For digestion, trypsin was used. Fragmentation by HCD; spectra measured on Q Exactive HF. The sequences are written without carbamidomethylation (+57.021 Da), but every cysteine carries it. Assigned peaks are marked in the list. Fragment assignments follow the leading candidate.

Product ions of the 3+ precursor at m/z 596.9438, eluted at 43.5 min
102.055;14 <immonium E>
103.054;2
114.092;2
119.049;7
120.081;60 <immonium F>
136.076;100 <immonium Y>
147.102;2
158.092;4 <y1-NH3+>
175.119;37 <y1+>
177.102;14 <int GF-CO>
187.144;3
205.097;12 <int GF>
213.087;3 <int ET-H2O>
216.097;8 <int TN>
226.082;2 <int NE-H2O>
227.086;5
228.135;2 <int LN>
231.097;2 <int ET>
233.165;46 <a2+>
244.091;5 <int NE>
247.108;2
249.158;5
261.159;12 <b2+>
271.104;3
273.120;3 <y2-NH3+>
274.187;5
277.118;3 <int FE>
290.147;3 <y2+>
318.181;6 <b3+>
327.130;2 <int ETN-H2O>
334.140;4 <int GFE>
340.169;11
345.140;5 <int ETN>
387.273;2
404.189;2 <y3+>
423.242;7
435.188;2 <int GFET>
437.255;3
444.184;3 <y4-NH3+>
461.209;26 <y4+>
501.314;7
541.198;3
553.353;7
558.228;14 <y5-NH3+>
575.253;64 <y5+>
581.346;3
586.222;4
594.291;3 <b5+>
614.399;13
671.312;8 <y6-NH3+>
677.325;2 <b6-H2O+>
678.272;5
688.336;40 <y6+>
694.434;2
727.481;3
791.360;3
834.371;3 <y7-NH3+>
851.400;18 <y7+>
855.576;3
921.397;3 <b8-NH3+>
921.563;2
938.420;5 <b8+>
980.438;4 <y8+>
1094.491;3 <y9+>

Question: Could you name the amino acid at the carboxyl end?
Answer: It is arginine (R).

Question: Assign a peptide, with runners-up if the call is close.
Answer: FIGFETNEYLNGNDR (secure, 99%)

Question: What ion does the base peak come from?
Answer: The peak at m/z 136.076 is immonium Y: the immonium ion of tyrosine.